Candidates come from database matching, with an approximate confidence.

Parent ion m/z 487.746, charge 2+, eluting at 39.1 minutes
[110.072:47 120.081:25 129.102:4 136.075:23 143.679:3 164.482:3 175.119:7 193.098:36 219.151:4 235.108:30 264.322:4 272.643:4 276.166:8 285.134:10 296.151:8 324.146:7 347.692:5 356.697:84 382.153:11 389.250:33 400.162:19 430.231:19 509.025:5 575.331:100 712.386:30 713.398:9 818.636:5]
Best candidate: DFHWLTR (confidence 0.99)
Modifications: none | Chemical formula: C46H63N13O11 | Calculated monoisotopic mass: 973.4770 Da | Intensity explained: 82% | Cleavages seen: 6 of 6 | From protein: 2-hydroxyacyl-CoA lyase 1 (HACL1, Q9UJ83) | Organism: Homo sapiens | Stretches of unproven order: none
Explained peaks: 110.072 (imm(H)) | 120.081 (imm(F)) | 175.119 (y1) | 235.108 (a2) | 276.166 (y2) | 285.134 (internal FH) | 296.151 (internal HW-CO) | 324.146 (internal HW) | 347.692 (y5-H2O^2) | 356.697 (y5^2) | 382.153 (b3-H2O) | 389.250 (y3) | 400.162 (b3) | 430.231 (y6^2) | 575.331 (y4) | 712.386 (y5)

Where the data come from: Sample organism: Homo sapiens. The experiment used HCD for fragmentation.